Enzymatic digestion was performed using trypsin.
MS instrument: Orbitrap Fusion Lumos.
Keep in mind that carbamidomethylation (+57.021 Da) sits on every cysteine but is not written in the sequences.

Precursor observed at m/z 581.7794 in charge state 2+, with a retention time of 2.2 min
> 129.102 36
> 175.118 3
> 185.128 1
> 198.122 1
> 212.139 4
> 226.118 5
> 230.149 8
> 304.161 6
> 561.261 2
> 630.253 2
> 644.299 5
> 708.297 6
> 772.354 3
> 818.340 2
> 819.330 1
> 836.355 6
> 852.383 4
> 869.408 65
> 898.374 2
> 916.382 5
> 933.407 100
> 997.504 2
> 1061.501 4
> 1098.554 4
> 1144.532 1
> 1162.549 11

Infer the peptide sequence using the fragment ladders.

With a charge of 2+, the precursor at m/z 581.7794 amounts to 1161.544 Da as a neutral molecule.

Beginning at water plus a proton (19.018), read the y ions from the C-terminus:
y1 175.118: +156.100 = R
y2 304.161: +129.043 = E
y4 561.261: +257.100 = a gap consistent with A + W, or C(+57.02) + P, or E + Q
y5 708.297: +147.036 = M(+15.99)
y6 836.355: +128.058 = Q
y7 933.407: +97.052 = P
y8 1061.501: +128.094 = K
Subtracting the last y ion from MH+: 101.05 = T

These steps get as far as TKPQM(ox)(257.100 Da)ER, leaving the gaps open.

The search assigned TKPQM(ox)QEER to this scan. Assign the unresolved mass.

257.100: QE, 257.101 by calculation
Whole peptide: calculated 1161.545 Da, measured 1161.544.

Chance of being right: 99%
Peak labels: {"933.407": "y7", "869.408": "y7-CH4SO", "1162.549": "p", "230.149": "b2", "836.355": "y6", "708.297": "y5", "304.161": "y2", "644.299": "y5-CH4SO", "916.382": "y7-NH3", "226.118": "int PQ", "1061.501": "y8", "212.139": "b2-H2O", "772.354": "y6-CH4SO", "175.118": "y1", "818.340": "y6-H2O", "561.261": "y4", "630.253": "int PQM(ox)QE", "997.504": "y8-CH4SO", "819.330": "y6-NH3", "198.122": "int PQ-CO"}